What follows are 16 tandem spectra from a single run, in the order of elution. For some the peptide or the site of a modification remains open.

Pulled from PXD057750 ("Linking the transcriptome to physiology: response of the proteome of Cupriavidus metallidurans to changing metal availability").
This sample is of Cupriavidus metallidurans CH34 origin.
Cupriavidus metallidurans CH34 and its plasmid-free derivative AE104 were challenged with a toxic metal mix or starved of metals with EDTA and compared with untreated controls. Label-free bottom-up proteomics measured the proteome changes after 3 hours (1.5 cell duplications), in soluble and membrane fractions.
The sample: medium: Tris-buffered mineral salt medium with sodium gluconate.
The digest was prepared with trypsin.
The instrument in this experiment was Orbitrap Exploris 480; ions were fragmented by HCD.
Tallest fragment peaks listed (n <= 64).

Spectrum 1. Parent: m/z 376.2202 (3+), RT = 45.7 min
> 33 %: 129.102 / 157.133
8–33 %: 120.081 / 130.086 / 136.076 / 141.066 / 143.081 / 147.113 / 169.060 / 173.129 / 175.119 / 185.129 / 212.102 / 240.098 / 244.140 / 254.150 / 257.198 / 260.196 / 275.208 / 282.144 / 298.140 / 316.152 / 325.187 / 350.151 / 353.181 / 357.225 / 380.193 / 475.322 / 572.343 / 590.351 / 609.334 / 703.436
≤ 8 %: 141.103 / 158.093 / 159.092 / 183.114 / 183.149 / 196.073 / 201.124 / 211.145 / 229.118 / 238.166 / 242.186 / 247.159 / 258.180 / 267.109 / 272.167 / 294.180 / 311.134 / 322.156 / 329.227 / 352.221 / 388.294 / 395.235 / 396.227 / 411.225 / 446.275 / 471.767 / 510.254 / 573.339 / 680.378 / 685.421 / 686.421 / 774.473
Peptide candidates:
* ALN[Ammonia-loss]AALDSIKK, probability 75%
Peak labels: y1-H2O at 129.102; y1-NH3 at 130.086; y1 at 147.113; a2 at 157.133; b2 at 185.129; y4(2+) at 238.166; internal-N[Ammonia-loss]AA at 240.098; a3 at 254.150; y2-H2O at 257.198; y2-NH3 at 258.180; y2 at 275.208; b3 at 282.144; internal-LDS-H2O at 298.140; internal-LDS at 316.152; a4 at 325.187; y6(2+) at 352.221; b4 at 353.181; y3 at 388.294; y9(2+) at 471.767; y4 at 475.322; y5-H2O at 572.343; y5 at 590.351; y6-H2O at 685.421; y6 at 703.436; y7 at 774.473

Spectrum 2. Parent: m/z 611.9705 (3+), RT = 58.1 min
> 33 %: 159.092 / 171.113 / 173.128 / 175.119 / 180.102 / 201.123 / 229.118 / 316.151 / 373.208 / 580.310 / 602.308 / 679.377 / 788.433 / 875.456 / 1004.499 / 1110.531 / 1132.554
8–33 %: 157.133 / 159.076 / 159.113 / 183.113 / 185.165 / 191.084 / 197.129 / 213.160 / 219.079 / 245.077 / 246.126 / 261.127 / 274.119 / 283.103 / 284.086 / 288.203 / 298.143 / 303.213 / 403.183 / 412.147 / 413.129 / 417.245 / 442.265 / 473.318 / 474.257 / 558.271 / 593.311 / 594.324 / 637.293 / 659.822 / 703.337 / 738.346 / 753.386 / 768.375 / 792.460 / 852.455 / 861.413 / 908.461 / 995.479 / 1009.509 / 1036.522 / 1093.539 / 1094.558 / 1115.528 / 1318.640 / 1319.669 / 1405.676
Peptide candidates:
* LSDLSWQESGEEAVRK, probability 99%
Precursor error: -0.4 ppm; Share of listed intensity explained: 37%; Cleavages seen: 10 of 15; Protein's organism: Cupriavidus metallidurans
Peak labels: imm W at 159.092; a2 at 173.128; b2-H2O at 183.113; b2 at 201.123; b3-H2O at 298.143; y2 at 303.213; b3 at 316.151; internal-SDLS at 403.183; y4 at 473.318; y10-NH3(2+) at 558.271; y11(2+) at 659.822; y12(2+) at 703.337; y7 at 788.433; y8 at 875.456; y9 at 1004.499; y10-NH3 at 1115.528; y10 at 1132.554; y11 at 1318.640; y12 at 1405.676

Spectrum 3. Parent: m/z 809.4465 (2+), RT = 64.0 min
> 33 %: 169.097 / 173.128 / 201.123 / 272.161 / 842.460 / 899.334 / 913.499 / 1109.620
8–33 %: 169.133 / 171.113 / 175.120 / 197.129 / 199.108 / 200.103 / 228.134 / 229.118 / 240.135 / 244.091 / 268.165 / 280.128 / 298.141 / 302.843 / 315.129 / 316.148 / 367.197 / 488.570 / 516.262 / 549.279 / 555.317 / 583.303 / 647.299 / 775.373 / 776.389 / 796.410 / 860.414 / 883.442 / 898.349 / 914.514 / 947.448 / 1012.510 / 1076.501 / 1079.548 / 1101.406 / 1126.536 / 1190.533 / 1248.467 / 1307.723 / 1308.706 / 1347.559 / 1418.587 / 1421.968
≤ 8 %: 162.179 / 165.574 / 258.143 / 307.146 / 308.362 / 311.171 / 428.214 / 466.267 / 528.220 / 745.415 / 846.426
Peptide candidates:
* AAPAPTPVAPPVVSSEK, probability 90%
Precursor error: +0.7 ppm; Share of listed intensity explained: 26%; Cleavages seen: 7 of 16; Protein's organism: Cupriavidus metallidurans
Peak labels: b3 at 240.135; y2-H2O at 258.143; internal-PVA at 268.165; b4 at 311.171; internal-PAPT at 367.197; internal-PTPVA at 466.267; y5 at 549.279; y11(2+) at 555.317; y7 at 745.415; y8 at 842.460; y9 at 913.499; y11 at 1109.620; y13 at 1307.723

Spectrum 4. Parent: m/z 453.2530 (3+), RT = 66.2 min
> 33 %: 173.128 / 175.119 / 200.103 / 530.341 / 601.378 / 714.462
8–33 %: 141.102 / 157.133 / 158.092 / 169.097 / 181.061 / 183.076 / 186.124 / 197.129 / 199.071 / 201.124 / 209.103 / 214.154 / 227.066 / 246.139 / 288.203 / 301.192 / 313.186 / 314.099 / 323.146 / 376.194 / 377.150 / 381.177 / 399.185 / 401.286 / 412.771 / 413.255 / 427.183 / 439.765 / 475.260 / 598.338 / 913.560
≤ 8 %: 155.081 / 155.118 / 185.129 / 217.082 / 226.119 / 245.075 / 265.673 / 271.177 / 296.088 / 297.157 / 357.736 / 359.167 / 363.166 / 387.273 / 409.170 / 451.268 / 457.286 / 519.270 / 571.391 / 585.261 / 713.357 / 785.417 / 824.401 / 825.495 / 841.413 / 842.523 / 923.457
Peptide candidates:
* EDSIAQIAGK[Carbamidomethyl]IR, probability 75%
Peak labels: internal-IA-CO at 157.133; y1-NH3 at 158.092; internal-SI-CO at 173.128; y1 at 175.119; internal-IA at 185.129; internal-AQ at 200.103; internal-SI at 201.124; a2 at 217.082; b2-H2O at 227.066; b2 at 245.075; y4(2+) at 265.673; y2-NH3 at 271.177; y2 at 288.203; y5(2+) at 301.192; internal-IAQ at 313.186; b3-H2O at 314.099; y6(2+) at 357.736; y7-NH3(2+) at 413.255; b4-H2O at 427.183; y8(2+) at 457.286; y4 at 530.341; y5 at 601.378; y6 at 714.462; y7-NH3 at 825.495; y7 at 842.523; y8 at 913.560

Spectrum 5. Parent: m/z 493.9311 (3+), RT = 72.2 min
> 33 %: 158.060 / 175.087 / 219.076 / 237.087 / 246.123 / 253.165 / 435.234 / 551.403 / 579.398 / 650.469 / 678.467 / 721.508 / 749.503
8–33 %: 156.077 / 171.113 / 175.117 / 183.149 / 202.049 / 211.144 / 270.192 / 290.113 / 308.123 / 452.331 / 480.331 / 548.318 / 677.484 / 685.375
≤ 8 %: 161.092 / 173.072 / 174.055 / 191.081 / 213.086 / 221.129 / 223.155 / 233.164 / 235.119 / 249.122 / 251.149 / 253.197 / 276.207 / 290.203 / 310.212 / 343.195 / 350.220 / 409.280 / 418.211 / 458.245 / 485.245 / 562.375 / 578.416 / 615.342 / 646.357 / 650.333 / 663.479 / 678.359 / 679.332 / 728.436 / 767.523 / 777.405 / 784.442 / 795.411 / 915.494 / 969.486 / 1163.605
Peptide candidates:
* STKTFMVHIPYR, probability 90%
Precursor error: +0.7 ppm; Share of listed intensity explained: 10%; Cleavages seen: 8 of 11; Protein's organism: Cupriavidus metallidurans
Peak labels: a2 at 161.092; y1 at 175.117; y5(2+) at 343.195; y3-NH3 at 418.211; y3 at 435.234; y7(2+) at 458.245; y4 at 548.318; y10(2+) at 646.357; y5 at 685.375; b7-H2O at 777.405; y6 at 784.442; b7 at 795.411; y7 at 915.494; y9 at 1163.605

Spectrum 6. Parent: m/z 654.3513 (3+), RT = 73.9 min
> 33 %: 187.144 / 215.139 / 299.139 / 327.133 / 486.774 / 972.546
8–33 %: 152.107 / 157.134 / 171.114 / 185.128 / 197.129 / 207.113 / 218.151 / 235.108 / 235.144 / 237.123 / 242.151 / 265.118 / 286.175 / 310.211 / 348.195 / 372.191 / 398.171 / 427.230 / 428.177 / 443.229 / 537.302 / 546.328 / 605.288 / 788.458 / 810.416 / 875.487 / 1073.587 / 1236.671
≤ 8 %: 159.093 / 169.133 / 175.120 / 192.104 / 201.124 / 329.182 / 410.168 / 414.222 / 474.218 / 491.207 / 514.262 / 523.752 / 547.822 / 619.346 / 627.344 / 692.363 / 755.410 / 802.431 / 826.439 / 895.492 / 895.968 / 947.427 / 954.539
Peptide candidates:
* LTIAYYYTPSGK[Carbamidomethyl]SIQAK, probability 75%
Peak labels: internal-IA-CO at 157.134; internal-IA at 185.128; a2 at 187.144; b2-H2O at 197.129; y2-NH3 at 201.124; internal-AY-CO at 207.113; b2 at 215.139; y2 at 218.151; internal-AY at 235.108; internal-YT-CO at 237.123; internal-IQ at 242.151; internal-YT at 265.118; internal-TIA at 286.175; internal-YY-CO at 299.139; b3-H2O at 310.211; internal-YY at 327.133; y3-NH3 at 329.182; internal-AYY at 398.171; internal-PSGK[Carbamidomethyl] at 427.230; y9(2+) at 486.774; internal-PSGK[Carbamidomethyl]S at 514.262; y10(2+) at 537.302; y5 at 546.328; internal-PSGK[Carbamidomethyl]SI at 627.344; y7 at 788.458; y8 at 875.487; y9-H2O at 954.539; y9 at 972.546; y10 at 1073.587; y11 at 1236.671

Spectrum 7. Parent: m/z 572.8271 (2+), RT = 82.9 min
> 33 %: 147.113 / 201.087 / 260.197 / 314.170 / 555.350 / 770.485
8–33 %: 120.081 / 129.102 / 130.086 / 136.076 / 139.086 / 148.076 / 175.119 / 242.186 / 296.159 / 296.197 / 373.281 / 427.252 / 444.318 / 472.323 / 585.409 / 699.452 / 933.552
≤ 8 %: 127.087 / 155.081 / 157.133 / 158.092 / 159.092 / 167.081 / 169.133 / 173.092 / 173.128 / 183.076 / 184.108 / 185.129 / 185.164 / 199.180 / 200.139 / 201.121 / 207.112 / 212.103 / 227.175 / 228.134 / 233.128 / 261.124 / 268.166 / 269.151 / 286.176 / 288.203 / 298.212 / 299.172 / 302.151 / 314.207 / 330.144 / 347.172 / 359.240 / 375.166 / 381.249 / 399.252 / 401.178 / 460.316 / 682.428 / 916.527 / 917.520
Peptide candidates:
* [Carbamidomethyl]-GPYANLIAIR, probability 70%
Peak labels: imm Y at 136.076; y1-NH3 at 158.092; y1 at 175.119; a2 at 184.108; b2 at 212.103; y2 at 288.203; internal-LIA at 298.212; internal-ANL at 299.172; a3 at 347.172; y3 at 359.240; b3 at 375.166; y4 at 472.323; y5 at 585.409; y6-NH3 at 682.428; y6 at 699.452; y7 at 770.485; y8-NH3 at 916.527; y8 at 933.552

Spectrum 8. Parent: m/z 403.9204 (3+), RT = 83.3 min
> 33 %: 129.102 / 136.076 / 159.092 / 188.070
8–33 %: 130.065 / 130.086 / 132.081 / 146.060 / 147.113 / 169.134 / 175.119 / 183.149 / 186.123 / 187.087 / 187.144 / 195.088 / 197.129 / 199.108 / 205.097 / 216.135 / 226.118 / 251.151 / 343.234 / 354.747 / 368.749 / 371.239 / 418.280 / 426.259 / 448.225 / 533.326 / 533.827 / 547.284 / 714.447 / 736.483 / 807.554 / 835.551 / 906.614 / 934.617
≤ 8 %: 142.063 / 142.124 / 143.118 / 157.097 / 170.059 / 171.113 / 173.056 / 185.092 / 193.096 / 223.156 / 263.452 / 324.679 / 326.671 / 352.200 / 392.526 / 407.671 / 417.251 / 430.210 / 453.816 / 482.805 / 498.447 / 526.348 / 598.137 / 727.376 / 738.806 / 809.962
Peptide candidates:
* AGKLRPIVVAW, probability 99%
Precursor error: +0.0 ppm; Share of listed intensity explained: 23%; Cleavages seen: 5 of 10; Protein's organism: Cupriavidus metallidurans
Peak labels: imm W at 159.092; y1-H2O at 187.087; y1 at 205.097; b7(2+) at 368.749; b8(2+) at 418.280; b5 at 526.348; b7 at 736.483; a8 at 807.554; b8 at 835.551; b9 at 934.617

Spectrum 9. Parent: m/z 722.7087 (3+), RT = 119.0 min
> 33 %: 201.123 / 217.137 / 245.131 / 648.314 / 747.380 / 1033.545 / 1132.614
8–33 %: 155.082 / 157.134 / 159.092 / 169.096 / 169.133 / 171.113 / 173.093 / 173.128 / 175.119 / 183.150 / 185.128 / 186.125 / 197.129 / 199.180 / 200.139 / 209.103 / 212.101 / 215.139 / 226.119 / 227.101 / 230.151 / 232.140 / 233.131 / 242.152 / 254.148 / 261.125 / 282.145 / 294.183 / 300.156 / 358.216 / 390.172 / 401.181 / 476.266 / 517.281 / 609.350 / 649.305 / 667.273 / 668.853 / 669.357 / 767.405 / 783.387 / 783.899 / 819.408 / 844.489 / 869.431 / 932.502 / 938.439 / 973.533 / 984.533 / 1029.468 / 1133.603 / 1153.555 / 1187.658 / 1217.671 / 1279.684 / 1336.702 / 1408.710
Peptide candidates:
* MLIATAGGNGFVTK[Carboxymethyl]VGDMIGR, probability 70%
Peak labels: y1 at 175.119; a2 at 217.137; y2 at 232.140; b2 at 245.131; b3 at 358.216; y4 at 476.266; y6 at 648.314; y12(2+) at 669.357; y7 at 747.380; y15(2+) at 783.387; y17(2+) at 869.431; y10 at 1133.603

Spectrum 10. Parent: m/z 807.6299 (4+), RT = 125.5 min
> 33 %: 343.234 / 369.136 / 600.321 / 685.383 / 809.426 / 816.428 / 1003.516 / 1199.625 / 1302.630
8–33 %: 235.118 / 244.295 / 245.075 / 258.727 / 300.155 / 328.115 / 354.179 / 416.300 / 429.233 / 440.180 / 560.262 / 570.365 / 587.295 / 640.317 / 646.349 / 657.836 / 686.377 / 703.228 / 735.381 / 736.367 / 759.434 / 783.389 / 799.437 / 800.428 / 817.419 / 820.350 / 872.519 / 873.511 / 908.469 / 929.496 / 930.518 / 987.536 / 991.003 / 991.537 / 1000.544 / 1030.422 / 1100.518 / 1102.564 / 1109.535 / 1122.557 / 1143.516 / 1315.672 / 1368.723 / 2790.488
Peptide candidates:
* LVSEITESN[Deamidated]GSSSMASVC[Carbamidomethyl]GGC[Carbamidomethyl]LALMDAGVPVK, probability 60%
Peak labels: y3 at 343.234; b4 at 429.233; y6 at 570.365; y7 at 685.383; y8 at 816.428; y9 at 929.496; y10 at 1000.544; b11-H2O at 1100.518

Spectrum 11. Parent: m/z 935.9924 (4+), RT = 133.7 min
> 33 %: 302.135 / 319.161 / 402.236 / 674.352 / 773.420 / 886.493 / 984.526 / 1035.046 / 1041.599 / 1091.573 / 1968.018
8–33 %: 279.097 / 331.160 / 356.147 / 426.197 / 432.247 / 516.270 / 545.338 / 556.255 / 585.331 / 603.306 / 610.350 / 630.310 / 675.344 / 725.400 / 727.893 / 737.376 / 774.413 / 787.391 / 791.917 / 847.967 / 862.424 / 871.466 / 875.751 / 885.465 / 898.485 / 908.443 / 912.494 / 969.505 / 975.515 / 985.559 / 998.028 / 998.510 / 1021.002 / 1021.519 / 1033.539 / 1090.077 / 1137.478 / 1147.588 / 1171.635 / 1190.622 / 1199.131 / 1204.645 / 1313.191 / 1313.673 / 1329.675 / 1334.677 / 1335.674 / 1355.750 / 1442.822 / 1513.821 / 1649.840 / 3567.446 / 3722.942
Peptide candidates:
* SDKPVVVVGSMRPGTALGADGALN[Deamidated]LYDAVLVASNPASK, probability 40%
Peak labels: b3 at 331.160; y4 at 402.236; b9-H2O(2+) at 432.247; y5 at 516.270; y6 at 603.306; y7 at 674.352; y8 at 773.420; b17(2+) at 847.967; y9 at 886.493; b20(2+) at 969.505; y10 at 985.559; b21(2+) at 998.028; b22(2+) at 1033.539; b23(2+) at 1090.077; b24(2+) at 1147.588; y12 at 1171.635; y27-NH3(2+) at 1313.191; y13 at 1334.677; y13 iso1 at 1335.674

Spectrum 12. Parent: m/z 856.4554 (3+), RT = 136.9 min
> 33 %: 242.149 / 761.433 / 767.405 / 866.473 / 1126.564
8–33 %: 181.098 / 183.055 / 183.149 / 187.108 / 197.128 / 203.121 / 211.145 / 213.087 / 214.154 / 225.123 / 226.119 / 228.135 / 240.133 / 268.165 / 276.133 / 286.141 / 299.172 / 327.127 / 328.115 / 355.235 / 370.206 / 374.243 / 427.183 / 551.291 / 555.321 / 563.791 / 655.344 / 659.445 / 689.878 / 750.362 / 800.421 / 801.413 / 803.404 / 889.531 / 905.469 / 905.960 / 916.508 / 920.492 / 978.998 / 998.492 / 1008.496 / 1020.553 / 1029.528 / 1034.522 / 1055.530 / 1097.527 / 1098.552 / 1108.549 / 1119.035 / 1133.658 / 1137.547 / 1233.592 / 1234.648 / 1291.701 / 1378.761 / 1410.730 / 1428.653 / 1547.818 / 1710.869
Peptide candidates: no reliable match

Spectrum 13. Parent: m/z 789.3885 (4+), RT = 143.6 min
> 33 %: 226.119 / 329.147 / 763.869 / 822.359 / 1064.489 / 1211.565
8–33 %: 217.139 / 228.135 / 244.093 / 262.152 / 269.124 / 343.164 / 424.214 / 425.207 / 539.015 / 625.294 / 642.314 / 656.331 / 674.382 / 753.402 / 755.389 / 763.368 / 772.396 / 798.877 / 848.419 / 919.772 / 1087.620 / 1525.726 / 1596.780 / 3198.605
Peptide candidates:
* VDNIAEIAAAGADTFVAGSAVFGK[Carbamidomethyl]PDADGGYK, probability 40%
Peak labels: internal-NI at 228.135; internal-GAD at 244.093; b3 at 329.147; y4 at 424.214; b4-NH3 at 425.207; b6-NH3 at 625.294; b6 at 642.314; b7 at 755.389; y15(2+) at 763.368; y15(2+) iso1 at 763.869; y16(2+) at 798.877; y8 at 822.359; y17(2+) at 848.419; y10 at 1064.489; y11 at 1211.565; y15 at 1525.726; y16 at 1596.780

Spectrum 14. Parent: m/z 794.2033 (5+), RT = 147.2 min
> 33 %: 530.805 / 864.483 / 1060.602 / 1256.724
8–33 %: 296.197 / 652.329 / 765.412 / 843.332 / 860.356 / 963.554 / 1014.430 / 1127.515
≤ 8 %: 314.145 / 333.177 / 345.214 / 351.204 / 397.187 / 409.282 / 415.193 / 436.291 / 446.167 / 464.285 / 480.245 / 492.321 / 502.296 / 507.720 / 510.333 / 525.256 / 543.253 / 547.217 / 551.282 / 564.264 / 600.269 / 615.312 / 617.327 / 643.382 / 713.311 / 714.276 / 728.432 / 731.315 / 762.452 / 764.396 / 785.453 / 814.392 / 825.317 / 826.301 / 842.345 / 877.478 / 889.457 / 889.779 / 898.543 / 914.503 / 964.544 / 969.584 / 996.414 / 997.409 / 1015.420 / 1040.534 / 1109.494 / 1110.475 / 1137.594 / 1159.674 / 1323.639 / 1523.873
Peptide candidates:
* DFAGIGHIQIAGVPERHEPDIGELNYPYLFDVIDR via the M+1 peak, probability 60%
Peak labels: y4 at 502.296; b6-H2O at 543.253; y5 at 617.327; y6 at 764.396; y7 at 877.478; b25(3+) at 889.457; y8 at 1040.534; y9 at 1137.594

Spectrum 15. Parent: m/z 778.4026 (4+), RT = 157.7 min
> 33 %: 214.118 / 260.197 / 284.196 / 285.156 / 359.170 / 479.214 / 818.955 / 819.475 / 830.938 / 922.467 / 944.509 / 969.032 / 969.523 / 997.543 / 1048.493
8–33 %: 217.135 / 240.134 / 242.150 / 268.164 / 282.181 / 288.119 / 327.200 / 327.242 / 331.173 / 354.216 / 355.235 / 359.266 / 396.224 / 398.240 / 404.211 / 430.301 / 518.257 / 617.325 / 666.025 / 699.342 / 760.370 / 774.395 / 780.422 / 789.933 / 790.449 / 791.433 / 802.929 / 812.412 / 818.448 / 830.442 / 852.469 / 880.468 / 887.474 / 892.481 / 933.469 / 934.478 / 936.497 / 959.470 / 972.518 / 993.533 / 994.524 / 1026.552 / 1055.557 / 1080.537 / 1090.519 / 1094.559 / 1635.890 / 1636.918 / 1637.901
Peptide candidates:
* SEAALQYADVILPVAPFTETAGTFVNAEGK via the M+1 peak, probability 60%
Peak labels: b3 at 288.119; y4 at 404.211; y5 at 518.257; y6 at 617.325; y9 at 922.467; b10 at 1048.493; y11 at 1094.559

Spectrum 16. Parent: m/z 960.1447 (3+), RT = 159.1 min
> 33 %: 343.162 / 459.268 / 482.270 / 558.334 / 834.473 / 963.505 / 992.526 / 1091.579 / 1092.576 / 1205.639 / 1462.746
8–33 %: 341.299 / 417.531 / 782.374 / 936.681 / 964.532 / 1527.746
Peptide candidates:
* LRPN[Deamidated]GDAGPLVC[Carbamidomethyl]SFGMLEEYLVVQGR, probability 80%
Peak labels: y4 at 459.268; b4 at 482.270; y5 at 558.334; b8 at 782.374; y7 at 834.473; y8 at 963.505; b10 at 992.526; b11 at 1091.579; y9 at 1092.576; y10 at 1205.639